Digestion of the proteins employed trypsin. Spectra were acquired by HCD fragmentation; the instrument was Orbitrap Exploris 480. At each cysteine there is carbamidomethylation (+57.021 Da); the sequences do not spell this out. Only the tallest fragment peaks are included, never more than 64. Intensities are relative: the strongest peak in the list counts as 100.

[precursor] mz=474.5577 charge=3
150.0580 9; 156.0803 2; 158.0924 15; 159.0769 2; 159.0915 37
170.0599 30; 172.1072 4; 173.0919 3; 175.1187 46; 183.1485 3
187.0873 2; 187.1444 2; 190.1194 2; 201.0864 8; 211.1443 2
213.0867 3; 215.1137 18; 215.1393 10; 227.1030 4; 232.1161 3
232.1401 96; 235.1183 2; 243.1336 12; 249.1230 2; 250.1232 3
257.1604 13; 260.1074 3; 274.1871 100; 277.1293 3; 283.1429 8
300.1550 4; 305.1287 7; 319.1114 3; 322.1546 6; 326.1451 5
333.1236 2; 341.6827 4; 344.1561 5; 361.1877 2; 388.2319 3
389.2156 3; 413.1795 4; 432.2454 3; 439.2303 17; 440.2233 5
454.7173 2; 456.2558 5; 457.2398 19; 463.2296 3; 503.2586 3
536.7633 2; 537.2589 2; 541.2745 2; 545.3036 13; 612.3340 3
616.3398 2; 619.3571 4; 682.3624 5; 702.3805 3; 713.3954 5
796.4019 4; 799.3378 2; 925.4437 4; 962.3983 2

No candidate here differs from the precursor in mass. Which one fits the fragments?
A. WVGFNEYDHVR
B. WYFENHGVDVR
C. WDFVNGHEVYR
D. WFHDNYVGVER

Choice B (WYFENHGVDVR). b and y ions that find a matching peak: 2 for A, 10 for B, 1 for C and 2 for D.

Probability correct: 0.99
Identified fragments: 158.0924 [y1-NH3] | 159.0915 [immonium W] | 175.1187 [y1] | 257.1604 [y2-NH3] | 274.1871 [y2] | 322.1546 [a2] | 341.6827 [y6^2] | 389.2156 [y3] | 454.7173 [y8-NH3^2] | 463.2296 [y8^2] | 536.7633 [y9^2] | 545.3036 [y5] | 682.3624 [y6] | 796.4019 [y7] | 925.4437 [y8]